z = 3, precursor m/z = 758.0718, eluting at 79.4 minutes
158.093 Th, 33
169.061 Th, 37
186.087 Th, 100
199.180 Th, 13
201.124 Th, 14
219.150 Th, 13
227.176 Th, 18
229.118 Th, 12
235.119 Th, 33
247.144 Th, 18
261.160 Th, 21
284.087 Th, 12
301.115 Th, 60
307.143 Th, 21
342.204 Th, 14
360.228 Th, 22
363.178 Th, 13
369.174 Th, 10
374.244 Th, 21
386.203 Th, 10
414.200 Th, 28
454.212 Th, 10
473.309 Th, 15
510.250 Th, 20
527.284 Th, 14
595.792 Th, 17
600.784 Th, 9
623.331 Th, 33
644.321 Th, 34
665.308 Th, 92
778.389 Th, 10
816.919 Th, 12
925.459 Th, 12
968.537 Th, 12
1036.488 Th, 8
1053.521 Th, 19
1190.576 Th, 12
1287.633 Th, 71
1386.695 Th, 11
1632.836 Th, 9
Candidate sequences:
1. NADILIFVVPHQFIPNFC[Carbamidomethyl]K (99%)
Modified residues: carbamidomethylation on C18 | Formula: C108H162N26O26S | Precursor error: +2.7 ppm | Matched intensity: 98% | Organism: Drosophila melanogaster | Observed mass: 2271.194 Da | Residues the ladder does not order: N1-A2, F7-V8, P15-N16, C18-K19
Marked peaks:
158.093 Th, 33 (a2)
169.061 Th, 37 (b2-NH3)
186.087 Th, 100 (b2)
199.180 Th, 13 (int IL-CO)
201.124 Th, 14 (int DI-CO)
219.150 Th, 13 (int FV-CO)
227.176 Th, 18 (int IL)
229.118 Th, 12 (int DI)
235.119 Th, 33 (int PH)
247.144 Th, 18 (int FV)
261.160 Th, 21 (int IF)
284.087 Th, 12 (b3-NH3)
301.115 Th, 60 (b3)
307.143 Th, 21 (y2)
342.204 Th, 14 (int DIL)
360.228 Th, 22 (int IFV)
363.178 Th, 13 (int PHQ)
369.174 Th, 10 (?)
374.244 Th, 21 (int LIF)
386.203 Th, 10 (a4)
414.200 Th, 28 (b4)
454.212 Th, 10 (y3)
473.309 Th, 15 (int LIFV)
510.250 Th, 20 (b5-NH3)
527.284 Th, 14 (b5)
595.792 Th, 17 (y9^2)
600.784 Th, 9 (?)
623.331 Th, 33 (int PHQFI)
644.321 Th, 34 (y10^2)
665.308 Th, 92 (y5)
778.389 Th, 10 (y6)
816.919 Th, 12 (y13^2)
925.459 Th, 12 (y7)
968.537 Th, 12 (b9-NH3)
1036.488 Th, 8 (y8-NH3)
1053.521 Th, 19 (y8)
1190.576 Th, 12 (y9)
1287.633 Th, 71 (y10)
1386.695 Th, 11 (y11)
1632.836 Th, 9 (y13)

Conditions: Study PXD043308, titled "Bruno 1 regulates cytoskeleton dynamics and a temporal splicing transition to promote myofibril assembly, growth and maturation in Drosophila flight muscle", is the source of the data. organism=Drosophila melanogaster. Sample details: material: flight muscle. Digestion enzyme: trypsin. Instrument: Q Exactive HF, HCD.